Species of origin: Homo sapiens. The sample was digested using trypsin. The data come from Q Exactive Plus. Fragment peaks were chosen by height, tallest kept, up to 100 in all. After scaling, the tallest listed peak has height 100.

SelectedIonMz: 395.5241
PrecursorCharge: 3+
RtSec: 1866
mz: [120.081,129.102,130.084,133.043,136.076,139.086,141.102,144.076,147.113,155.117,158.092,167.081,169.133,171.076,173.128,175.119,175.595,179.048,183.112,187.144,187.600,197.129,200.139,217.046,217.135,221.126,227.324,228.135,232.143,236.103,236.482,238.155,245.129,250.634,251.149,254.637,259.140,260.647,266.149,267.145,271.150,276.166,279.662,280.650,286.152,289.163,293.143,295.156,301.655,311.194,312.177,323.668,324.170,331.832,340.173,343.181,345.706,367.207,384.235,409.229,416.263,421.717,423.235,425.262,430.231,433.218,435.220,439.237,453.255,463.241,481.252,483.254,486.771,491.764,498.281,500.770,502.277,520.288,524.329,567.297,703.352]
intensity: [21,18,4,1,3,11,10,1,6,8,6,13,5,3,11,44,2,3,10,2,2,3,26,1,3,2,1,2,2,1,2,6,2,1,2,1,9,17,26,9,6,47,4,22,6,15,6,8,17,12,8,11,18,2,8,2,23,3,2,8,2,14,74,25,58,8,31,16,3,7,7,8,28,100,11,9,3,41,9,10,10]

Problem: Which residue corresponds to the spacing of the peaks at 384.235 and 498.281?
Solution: Spacing 114.046 -> asparagine (N), residue mass 114.043.

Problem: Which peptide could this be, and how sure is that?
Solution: NIRNS[Phospho]PFTR
Assignment confidence: 99%
Runners-up: n/a

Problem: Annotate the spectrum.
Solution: [(175.12, "y1"), (276.17, "y2"), (423.24, "y3"), (520.29, "y4"), (260.65, "y4++"), (228.14, "b2"), (384.24, "b3"), (498.28, "b4"), (158.09, "y1-NH3"), (259.14, "y2-NH3"), (502.28, "y4-H2O"), (295.16, "y5-H3PO4++"), (703.35, "y6-H3PO4"), (430.23, "y7-H3PO4++"), (486.77, "y8-H3PO4++"), (367.21, "b3-NH3"), (481.25, "b4-NH3"), (567.30, "b5-H3PO4"), (200.14, "a2"), (217.14, "int(PF-CO)"), (245.13, "int(PF)"), (271.15, "int(RN)"), (120.08, "Imm-F")]

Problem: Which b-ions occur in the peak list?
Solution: b2, b3 and b4.

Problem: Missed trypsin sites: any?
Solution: Yes, 1; the enzyme did not cut after R3.